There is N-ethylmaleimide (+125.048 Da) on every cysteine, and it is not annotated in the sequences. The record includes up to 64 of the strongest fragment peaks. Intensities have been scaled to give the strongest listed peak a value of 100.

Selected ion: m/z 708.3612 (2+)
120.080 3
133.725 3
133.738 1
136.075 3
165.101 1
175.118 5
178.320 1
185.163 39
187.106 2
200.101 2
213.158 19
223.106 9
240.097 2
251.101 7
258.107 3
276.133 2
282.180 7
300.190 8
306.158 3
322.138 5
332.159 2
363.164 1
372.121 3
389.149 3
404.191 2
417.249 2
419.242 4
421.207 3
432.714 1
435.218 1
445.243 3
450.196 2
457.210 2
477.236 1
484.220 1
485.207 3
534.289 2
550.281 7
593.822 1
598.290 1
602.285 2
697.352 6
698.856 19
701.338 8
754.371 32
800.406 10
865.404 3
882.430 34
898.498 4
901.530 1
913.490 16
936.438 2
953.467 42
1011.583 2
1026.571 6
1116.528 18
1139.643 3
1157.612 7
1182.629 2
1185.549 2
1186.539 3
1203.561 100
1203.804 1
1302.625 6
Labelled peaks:
y1: 175.118
y2: 306.158
y3: 419.242
y4: 550.281
y5: 697.352
y6: 754.371
y7: 882.430
y8: 953.467
y8++: 477.236
y9: 1116.528
y10: 1203.561
y10++: 602.285
y11: 1302.625
b2: 213.158
b3: 300.190
b5: 534.289
y7-NH3: 865.404
y8-NH3: 936.438
y10-H2O: 1185.549
y10-NH3: 1186.539
b3-H2O: 282.180
b4-H2O: 445.243
a2: 185.163
VS internal: 187.106
AQ internal: 200.101
SY-CO internal: 223.106
SY internal: 251.101
SYA internal: 322.138
YAQ internal: 363.164
AQGF internal: 404.191
VSYA internal: 421.207
SYAQ internal: 450.196
immonium F: 120.080
immonium Y: 136.075
Leading candidate: IVSYAQGFMLMR
How sure: confident
Mods: none
Matched intensity: 77%
Backbone bonds with an ion: 11 of 11
Order not fixed by the main ion series: none

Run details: Organisms in this study: Yarrowia lipolytica and Rhodotorula toruloides. For digestion, trypsin was used. Peptides were fragmented with HCD.